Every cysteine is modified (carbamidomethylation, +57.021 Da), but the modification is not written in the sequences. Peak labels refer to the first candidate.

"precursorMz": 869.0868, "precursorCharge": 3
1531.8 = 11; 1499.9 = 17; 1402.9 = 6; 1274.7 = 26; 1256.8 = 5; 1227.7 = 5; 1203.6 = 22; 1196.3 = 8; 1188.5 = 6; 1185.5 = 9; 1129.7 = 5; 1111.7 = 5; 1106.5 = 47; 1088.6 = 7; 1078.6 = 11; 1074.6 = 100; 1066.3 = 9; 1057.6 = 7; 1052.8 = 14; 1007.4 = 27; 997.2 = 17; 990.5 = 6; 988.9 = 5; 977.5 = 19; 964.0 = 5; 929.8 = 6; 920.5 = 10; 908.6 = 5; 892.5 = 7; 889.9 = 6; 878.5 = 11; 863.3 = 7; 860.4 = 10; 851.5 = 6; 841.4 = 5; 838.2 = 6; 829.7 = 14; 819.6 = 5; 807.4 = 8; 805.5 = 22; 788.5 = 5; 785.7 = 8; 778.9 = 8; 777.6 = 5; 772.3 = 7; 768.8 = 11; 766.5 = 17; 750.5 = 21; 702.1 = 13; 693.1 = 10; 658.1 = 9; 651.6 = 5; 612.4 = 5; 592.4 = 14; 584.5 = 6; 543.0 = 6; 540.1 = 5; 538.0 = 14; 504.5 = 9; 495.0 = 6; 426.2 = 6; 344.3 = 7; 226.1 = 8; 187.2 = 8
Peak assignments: 187.2 (a2) | 344.3 (b3) | 504.5 (b8 2+) | 592.4 (y5) | 612.4 (b5) | 693.1 (b12-H2O 2+ or y13-H2O 2+) | 702.1 (y13 2+ or b12 2+) | 750.5 (y14 2+) | 766.5 (b13 2+) | 788.5 (y7-NH3) | 805.5 (y7) | 860.4 (b7-H2O) | 863.3 (p-H2O 3+) | 878.5 (b7) | 920.5 (y8) | 977.5 (y9) | 1007.4 (b8) | 1066.3 (y19 2+) | 1074.6 (y10) | 1078.6 (a9) | 1106.5 (b9) | 1196.3 (y21 2+) | 1203.6 (y11 or b10) | 1274.7 (y12) | 1499.9 (y14) | 1531.8 (b13)
Possible peptides:
#1 TIEMHHEEVPKAEPGDNVGFNVR, 99%
Molecular formula: C112H173N33O37S; Precursor error: -0.2 ppm; Order not fixed by the main ion series: T1-I2, H6-E7, P10-K11, A12-E13, N17-V18, G19-R23

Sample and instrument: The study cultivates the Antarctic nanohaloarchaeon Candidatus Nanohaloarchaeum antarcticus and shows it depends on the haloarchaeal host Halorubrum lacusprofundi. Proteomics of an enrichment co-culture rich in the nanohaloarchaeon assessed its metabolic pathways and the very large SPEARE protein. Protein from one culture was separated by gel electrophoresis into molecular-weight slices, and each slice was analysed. Sample details: run type: fraction series; organism: Candidatus Nanohaloarchaeum antarcticus with Halorubrum lacusprofundi (enrichment co-culture); material: cells (whole cell protein extract); extract: SDS-PAGE gel slice, in-gel trypsin digest; fraction: gel slice 95-175 kDa. Protein digestion was performed with trypsin. The instrument was Orbitrap Fusion Lumos. Fragment tolerance: 0.5 m/z.